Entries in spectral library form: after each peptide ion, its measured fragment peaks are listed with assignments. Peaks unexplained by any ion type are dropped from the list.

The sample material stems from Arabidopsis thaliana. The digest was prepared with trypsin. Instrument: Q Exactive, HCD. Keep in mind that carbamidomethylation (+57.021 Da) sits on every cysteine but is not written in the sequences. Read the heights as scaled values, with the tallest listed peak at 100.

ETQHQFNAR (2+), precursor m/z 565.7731
    '175.119','100' <y1>
    '635.327','89' <y5>
    '772.387','67' <y6>
    '507.269','64' <y4>
    '556.768','52' <precursor-H2O++>
    '386.697','47' <y6++>
    '110.072','39' <H immonium>
    '442.215','24' <y7-NH3++>
    '158.093','23' <y1-NH3>
    '101.071','19' <Q immonium>
    '618.302','17' <y5-NH3>
    '120.081','15' <F immonium>
    '900.441','14' <y7>
    '360.200','13' <y3>
    '262.119','12' <FN internal>
    '266.125','12' <QH internal>
    '213.087','12' <b2-H2O>
    '478.205','10' <b4-H2O>
    '606.264','9' <b5-H2O>
    '495.235','9' <TQHQ internal>
    '112.087','8' <R-NH3 immonium>
    '230.114','7' <TQ internal>
    '341.145','7' <b3-H2O>
    '203.104','7' <a2>
    '102.055','6' <a1>
    '246.157','6' <y2>
Assignment confidence: 0.99

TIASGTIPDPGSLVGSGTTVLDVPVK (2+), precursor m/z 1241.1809
    '513.268','100' <b6-H2O>
    '343.235','70' <y3>
    '626.353','51' <b7-H2O>
    '412.220','37' <b5-H2O>
    '442.303','35' <y4>
    '813.460','34' <y17++>
    '215.139','27' <b2>
    '531.278','26' <b6>
    '919.500','25' <y19++>
    '1172.656','24' <y12>
    '187.145','22' <a2>
    '355.199','22' <b4-H2O>
    '454.267','20' <PGSLV internal>
    '197.129','17' <b2-H2O>
    '286.177','16' <b3>
    '670.415','16' <y6>
    '228.098','15' <SGT-H2O internal>
    '567.277','14' <PDPGSL internal>
    '317.147','14' <ASGT internal>
    '430.230','13' <b5>
    '644.366','13' <b7>
    '557.333','13' <y5>
    '147.113','12' <y1>
    '373.209','10' <b4>
    '1028.602','10' <y10>
    '268.166','9' <b3-H2O>
    '246.108','8' <SGT internal>
    '503.286','8' <a6>
    '616.366','8' <a7>
    '159.077','7' <AS internal>
    '213.088','7' <PD internal>
    '242.114','6' <PGS internal>
Assignment confidence: 0.99

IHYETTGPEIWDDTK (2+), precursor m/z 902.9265
    '251.151','100' <b2>
    '110.071','34' <H immonium>
    '414.213','33' <b3>
    '129.103','31' <y1-H2O>
    '136.076','27' <Y immonium>
    '664.297','27' <y5>
    '147.113','23' <y1>
    '248.161','22' <y2>
    '543.258','11' <b4>
    '223.156','10' <a2>
    '777.387','9' <y6>
Assignment confidence: 0.99

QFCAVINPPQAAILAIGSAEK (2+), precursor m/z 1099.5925
    '490.174','100' <b4-NH3>
    '419.138','91' <b3-NH3>
    '507.204','82' <b4>
    '683.397','77' <y14++>
    '1365.771','73' <y14>
    '331.144','71' <CAV internal>
    '606.270','71' <b5>
    '589.246','60' <b5-NH3>
    '379.146','56' <FCA internal>
    '675.370','55' <y7>
    '588.261','52' <b5-H2O>
    '489.195','52' <b4-H2O>
    '491.249','51' <y5>
    '436.164','50' <b3>
    '120.081','44' <F immonium>
    '578.332','40' <PPQAAI internal>
    '276.134','38' <b2>
    '465.246','36' <PPQAA internal>
    '133.043','30' <C(cam) immonium>
    '701.344','29' <b6-H2O>
    '147.113','27' <y1>
    '815.395','27' <b7-H2O>
    '368.192','16' <PQAA internal>
    '604.332','15' <y6>
    '1043.611','14' <y11>
    '232.076','14' <CA internal>
    '323.172','13' <PPQ internal>
    '248.140','13' <a2>
    '101.071','13' <a1>
    '242.149','12' <AIG internal>
    '394.210','12' <PPQA internal>
    '129.102','11' <y1-H2O>
    '972.571','11' <y10>
    '171.113','10' <AV internal>
    '228.135','10' <IN internal>
Assignment confidence: 0.99